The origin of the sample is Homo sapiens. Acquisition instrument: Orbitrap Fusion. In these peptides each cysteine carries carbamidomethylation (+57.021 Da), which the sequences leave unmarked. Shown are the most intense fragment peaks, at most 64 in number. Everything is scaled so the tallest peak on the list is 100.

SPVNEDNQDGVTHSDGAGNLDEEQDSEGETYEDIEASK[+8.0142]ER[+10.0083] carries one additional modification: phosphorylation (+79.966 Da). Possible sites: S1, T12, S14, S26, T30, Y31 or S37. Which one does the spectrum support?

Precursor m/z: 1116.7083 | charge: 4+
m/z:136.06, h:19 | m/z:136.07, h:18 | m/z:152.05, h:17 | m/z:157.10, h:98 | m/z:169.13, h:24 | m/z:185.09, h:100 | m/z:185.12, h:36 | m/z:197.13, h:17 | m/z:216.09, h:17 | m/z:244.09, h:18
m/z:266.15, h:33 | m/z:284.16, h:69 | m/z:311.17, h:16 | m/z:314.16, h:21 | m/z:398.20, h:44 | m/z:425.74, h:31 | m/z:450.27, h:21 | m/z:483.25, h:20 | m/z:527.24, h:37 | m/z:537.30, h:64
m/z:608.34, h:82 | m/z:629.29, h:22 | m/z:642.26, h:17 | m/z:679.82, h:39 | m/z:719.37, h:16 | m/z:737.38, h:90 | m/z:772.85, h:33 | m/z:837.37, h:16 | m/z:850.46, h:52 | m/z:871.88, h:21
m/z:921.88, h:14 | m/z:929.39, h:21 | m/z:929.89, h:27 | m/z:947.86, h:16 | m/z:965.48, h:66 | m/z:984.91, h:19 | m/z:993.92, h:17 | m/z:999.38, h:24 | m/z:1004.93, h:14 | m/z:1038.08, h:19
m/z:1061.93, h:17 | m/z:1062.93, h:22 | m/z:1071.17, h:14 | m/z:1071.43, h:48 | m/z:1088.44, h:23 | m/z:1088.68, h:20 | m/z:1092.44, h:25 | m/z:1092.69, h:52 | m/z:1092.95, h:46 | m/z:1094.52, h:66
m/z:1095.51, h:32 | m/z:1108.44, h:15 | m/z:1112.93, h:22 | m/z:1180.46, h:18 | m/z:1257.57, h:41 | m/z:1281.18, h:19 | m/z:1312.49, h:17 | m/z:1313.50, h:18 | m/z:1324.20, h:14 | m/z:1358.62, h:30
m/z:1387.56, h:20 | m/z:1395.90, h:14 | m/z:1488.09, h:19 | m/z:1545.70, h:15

The answer is S26, corresponding to SPVNEDNQDGVTHSDGAGNLDEEQDS[+79.9663]EGETYEDIEASK[+8.0142]ER[+10.0083]. What is seen for y(11)^2+ at 679.82, y(13)^2+ at 772.85 and y(11) at 1358.62 fits S26 and does not fit T30. S26, not Y31, is consistent with y(11)^2+ at 679.82, y(13)^2+ at 772.85 and y(10) at 1257.57. y(5) at 608.34, y(6) at 737.38 and y(8) at 965.48: consistent with S26, not with S37.

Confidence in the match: high, 95%
Matched peaks:
185.09 → b(2)
157.10 → a(2)
737.38 → y(6)
608.34 → y(5)
284.16 → b(3)
965.48 → y(8)
1094.52 → y(9)
537.30 → y(4)
850.46 → y(7)
398.20 → b(4)
1257.57 → y(10)
679.82 → y(11)^2+
527.24 → b(5)
185.12 → y(1)
266.15 → b(3)-18
772.85 → y(13)^2+
1095.51 → y(9) iso1
425.74 → y(7)^2+
1358.62 → y(11)
929.89 → y(16)-98^2+ iso1
169.13 → internal-PV-28
999.38 → b(9)
629.29 → y(10)^2+
871.88 → y(15)-98^2+
450.27 → y(3)
314.16 → y(2)
929.39 → y(16)-98^2+
483.25 → y(8)^2+
136.07 → Imm-Y
244.09 → internal-NE
642.26 → b(6)
197.13 → internal-PV
1061.93 → b(21)^2+
1312.49 → b(25)^2+
947.86 → b(19)^2+
837.37 → y(14)^2+
719.37 → y(6)-18
311.17 → internal-PVN